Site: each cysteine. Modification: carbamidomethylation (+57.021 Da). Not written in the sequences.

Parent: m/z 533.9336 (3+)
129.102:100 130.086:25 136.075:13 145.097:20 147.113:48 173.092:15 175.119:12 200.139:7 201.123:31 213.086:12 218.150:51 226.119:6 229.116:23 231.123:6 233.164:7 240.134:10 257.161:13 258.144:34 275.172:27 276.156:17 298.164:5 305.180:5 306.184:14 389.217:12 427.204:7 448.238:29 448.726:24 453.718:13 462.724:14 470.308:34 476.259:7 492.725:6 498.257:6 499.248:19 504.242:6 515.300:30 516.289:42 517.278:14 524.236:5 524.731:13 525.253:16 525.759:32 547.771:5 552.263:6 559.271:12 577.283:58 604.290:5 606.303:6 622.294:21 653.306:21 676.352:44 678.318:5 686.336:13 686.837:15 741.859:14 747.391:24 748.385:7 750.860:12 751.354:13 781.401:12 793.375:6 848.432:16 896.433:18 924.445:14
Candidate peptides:
1) VEKHEETAVETEAK (prob. 0.99)
Modifications: none; Chemical formula: C67H110N18O27; Calculated monoisotopic mass: 1598.7788 Da; Precursor error: +0.1 ppm; Intensity explained: 58%; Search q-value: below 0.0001; Precursor neutral mass: 1598.779 Da; Stretches of unproven order: H4-E6, T11-E12
Labelled peaks:
- y1-H2O, 129.102
- y1-NH3, 130.086
- int(TA-CO), 145.097
- y1, 147.113
- int(TA), 173.092
- y2-H2O, 200.139
- a2, 201.123
- y2, 218.150
- b2, 229.116
- int(EK-H2O), 240.134
- int(EK), 258.144
- b7++, 427.204
- y4, 448.238
- b8-H2O++, 453.718
- b8++, 462.724
- b4-H2O, 476.259
- y5-H2O, 559.271
- y5, 577.283
- y11++, 622.294
- y6, 676.352
- y12++, 686.336
- y12++ M+1, 686.837
- y13-H2O++, 741.859
- y7, 747.391
- y13++, 750.860
- y8, 848.432
- b8, 924.445

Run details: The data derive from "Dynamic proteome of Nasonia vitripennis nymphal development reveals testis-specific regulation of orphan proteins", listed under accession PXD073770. This one is from Nasonia vitripennis. The protease used was trypsin. Which instrument? Q Exactive HF.